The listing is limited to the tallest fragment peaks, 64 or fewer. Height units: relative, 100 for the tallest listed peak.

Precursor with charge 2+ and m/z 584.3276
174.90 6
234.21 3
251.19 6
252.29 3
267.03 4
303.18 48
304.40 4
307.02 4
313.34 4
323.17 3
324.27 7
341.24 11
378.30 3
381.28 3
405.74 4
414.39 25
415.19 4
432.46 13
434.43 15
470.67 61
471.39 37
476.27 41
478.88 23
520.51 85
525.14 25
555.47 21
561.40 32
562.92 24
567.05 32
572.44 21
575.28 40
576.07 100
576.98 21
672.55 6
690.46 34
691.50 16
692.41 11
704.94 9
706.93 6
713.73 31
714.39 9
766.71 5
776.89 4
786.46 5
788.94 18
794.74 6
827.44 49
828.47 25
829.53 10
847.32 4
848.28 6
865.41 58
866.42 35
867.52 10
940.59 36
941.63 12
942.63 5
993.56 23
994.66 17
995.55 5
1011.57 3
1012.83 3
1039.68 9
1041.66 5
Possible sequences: {"KVLHEEEKR": "99%"}
Molecular formula: C50H86N16O16 | Error: -0.1 ppm | Intensity explained: 54% | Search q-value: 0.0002 | Protein match: G protein pathway suppressor 2 (GPS2, Q13227) | Location: 92-100 | Taxon: Homo sapiens | Precursor neutral mass: 1166.641 Da | Order not fixed by the main ion series: none
Fragment ions: 303.18 (y2), 313.34 (a3), 323.17 (b3-H2O), 324.27 (b3-NH3), 341.24 (b3), 414.39 (y6 2+ or y3-H2O), 432.46 (y3), 470.67 (y7 2+), 520.51 (y8 2+), 561.40 (y4), 575.28 (prec-H2O 2+), 690.46 (y5), 691.50 (y5 isotope), 827.44 (y6), 828.47 (y6 isotope), 847.32 (b7-H2O), 865.41 (b7), 866.42 (b7 isotope), 940.59 (y7), 941.63 (y7 isotope), 993.56 (b8), 994.66 (b8 isotope), 1039.68 (y8)

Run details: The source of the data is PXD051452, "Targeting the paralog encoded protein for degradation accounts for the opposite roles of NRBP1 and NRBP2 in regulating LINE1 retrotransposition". The sample comes from Homo sapiens. Experimental condition: strain: MCF-7; material: cells; extract: immunoprecipitate, in-gel trypsin digest. The protease used was trypsin. Fragment tolerance: 0.5 m/z.